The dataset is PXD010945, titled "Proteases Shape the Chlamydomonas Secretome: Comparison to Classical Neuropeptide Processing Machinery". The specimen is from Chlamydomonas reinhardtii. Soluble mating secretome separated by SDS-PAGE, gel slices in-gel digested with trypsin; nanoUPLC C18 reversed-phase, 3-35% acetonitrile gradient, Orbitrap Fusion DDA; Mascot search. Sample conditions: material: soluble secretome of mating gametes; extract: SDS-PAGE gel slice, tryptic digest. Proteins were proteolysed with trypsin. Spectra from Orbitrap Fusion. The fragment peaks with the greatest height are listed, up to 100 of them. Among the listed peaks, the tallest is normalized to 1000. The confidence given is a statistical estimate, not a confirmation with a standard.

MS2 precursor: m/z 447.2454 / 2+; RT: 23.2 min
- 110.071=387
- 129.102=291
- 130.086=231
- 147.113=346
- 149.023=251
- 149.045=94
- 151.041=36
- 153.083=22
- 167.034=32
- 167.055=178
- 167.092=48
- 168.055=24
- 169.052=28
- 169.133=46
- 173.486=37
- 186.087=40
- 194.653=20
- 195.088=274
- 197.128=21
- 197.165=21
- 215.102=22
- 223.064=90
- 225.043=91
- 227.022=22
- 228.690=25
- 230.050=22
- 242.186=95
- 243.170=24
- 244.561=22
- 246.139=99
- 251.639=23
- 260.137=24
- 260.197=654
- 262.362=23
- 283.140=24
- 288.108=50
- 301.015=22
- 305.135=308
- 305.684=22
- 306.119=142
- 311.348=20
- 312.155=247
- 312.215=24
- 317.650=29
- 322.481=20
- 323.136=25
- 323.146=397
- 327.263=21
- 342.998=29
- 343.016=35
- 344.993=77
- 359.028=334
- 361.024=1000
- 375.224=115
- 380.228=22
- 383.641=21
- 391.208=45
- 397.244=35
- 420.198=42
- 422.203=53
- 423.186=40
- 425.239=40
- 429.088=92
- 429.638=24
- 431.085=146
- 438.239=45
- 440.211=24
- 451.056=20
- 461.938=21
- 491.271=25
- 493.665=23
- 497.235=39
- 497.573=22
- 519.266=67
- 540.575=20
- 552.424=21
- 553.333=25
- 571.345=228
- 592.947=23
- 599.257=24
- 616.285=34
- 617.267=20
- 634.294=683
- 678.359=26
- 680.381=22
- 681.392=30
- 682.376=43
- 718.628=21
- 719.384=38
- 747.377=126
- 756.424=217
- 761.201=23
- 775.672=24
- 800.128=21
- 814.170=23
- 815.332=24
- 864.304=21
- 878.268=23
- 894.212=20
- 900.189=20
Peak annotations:
| m/z | ion |
|---|---|
| 147.113 | y(1) |
| 260.197 | y(2) |
| 375.224 | y(3) |
| 571.345 | y(5) |
| 756.424 | y(7) |
| 195.088 | b(2) |
| 323.146 | b(3) |
| 420.198 | b(4) |
| 519.266 | b(5) |
| 260.137 | b(5)^2 |
| 634.294 | b(6) |
| 317.650 | b(6)^2 |
| 747.377 | b(7) |
| 129.102 | y(1)-18 |
| 130.086 | y(1)-17 |
| 242.186 | y(2)-18 |
| 243.170 | y(2)-17 |
| 553.333 | y(5)-18 |
| 681.392 | y(6)-18 |
| 682.376 | y(6)-17 |
| 305.135 | b(3)-18 |
| 306.119 | b(3)-17 |
| 616.285 | b(6)-18 |
| 617.267 | b(6)-17 |
| 167.092 | a(2) |
| 491.271 | a(5) |
| 719.384 | a(7) |
| 438.239 | precursor-18^2 |
| 169.133 | int(PV-28) |
| 186.087 | int(GQ) |
| 197.128 | int(PV) |
| 215.102 | int(VD) |
| 283.140 | int(GQP) |
| 312.155 | int(PVD) |
| 425.239 | int(PVDL) |
| 440.211 | int(QPVD) |
| 110.071 | imm H |
Possible identities:
  HGQPVDLK | very high, 99%
Elemental formula: C39H64N12O12 | Intensity explained: 59% | Bond coverage: 7 of 7 | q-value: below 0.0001 | Source protein: Peptidase M3A/M3B catalytic domain-containing protein (CHLRE_01g023350v5, A0A2K3E673) | Protein's organism: Chlamydomonas reinhardtii | Residues whose order the peaks leave open: none